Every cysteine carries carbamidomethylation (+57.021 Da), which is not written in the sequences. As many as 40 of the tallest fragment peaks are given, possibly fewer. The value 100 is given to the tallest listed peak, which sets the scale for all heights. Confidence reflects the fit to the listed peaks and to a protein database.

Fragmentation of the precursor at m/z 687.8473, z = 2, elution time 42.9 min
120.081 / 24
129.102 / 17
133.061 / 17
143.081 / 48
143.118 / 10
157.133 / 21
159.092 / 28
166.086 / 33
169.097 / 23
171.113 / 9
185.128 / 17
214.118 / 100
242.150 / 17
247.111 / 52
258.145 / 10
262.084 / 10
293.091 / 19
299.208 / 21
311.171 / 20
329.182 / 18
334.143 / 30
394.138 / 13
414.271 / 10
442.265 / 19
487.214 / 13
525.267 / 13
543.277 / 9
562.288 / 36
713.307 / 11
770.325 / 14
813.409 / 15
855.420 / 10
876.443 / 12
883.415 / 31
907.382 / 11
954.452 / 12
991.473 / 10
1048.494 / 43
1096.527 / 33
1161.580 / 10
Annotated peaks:
166.09	y(1)
562.29	y(5)
876.44	y(8)
991.47	y(9)
1048.49	y(10)
1161.58	y(11)
143.08	b(2)
214.12	b(3)
813.41	b(9)
1096.53	b(12)
143.12	LG-CO internal
157.13	AL-CO internal
171.11	LG internal
185.13	AL internal
242.15	ALG internal
258.15	KE internal
120.08	Imm-F
Candidates, best first:
  AAALGDGKEPEGIF, very strong
Monoisotopic mass: 1373.6827 Da | Bond coverage: 8 of 13 | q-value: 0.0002 | Protein: Large ribosomal subunit protein bL20m (MRPL20, Q9BYC9) | Location: 129-142 | Species: Homo sapiens

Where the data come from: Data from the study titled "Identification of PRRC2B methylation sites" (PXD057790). Organism: Homo sapiens. Conditions of this sample: strain: HEK 293T; extract: chymotrypsin digest. The protein sample was treated with chymotrypsin for digestion. The measurements used Q Exactive as the mass spectrometer and HCD for fragmentation.